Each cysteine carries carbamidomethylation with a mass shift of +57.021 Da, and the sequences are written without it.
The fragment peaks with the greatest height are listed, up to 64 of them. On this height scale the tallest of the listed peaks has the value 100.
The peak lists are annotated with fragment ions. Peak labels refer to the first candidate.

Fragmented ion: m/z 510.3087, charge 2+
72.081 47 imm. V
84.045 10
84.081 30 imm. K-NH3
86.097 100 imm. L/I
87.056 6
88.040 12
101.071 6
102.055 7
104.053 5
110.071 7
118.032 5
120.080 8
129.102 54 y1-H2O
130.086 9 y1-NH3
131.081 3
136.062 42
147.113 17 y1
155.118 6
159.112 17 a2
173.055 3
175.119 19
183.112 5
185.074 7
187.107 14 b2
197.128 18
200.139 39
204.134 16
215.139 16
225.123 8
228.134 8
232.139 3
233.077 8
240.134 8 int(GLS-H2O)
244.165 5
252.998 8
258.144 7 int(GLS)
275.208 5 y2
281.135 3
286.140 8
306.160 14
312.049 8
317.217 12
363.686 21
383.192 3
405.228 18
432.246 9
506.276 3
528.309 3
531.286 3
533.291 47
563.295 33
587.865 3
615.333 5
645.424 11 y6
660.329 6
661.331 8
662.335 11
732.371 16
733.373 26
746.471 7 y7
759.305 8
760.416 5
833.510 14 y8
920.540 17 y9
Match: VSSTGLSLKK
ID confidence: very high, 99%
PTMs: none
Elemental formula: C44H82N12O15
Calculated monoisotopic mass: 1018.6023 Da
Intensity explained: 39%
Bond coverage: 6 of 9
Source protein: Vimentin (INA, F7DY27)
Residues: 439-448
Protein's organism: Macaca mulatta
Order not fixed by the main ion series: G5-L8

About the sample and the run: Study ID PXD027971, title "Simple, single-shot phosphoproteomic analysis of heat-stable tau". Species listed for the study: Macaca mulatta and Rattus norvegicus. Recorded for this sample: material: dorsolateral prefrontal cortex; time: 28.6 years of age; age group: aged; extract: heat-stable fraction, total lysate (unenriched). Digestion: trypsin. Instrument | Q Exactive.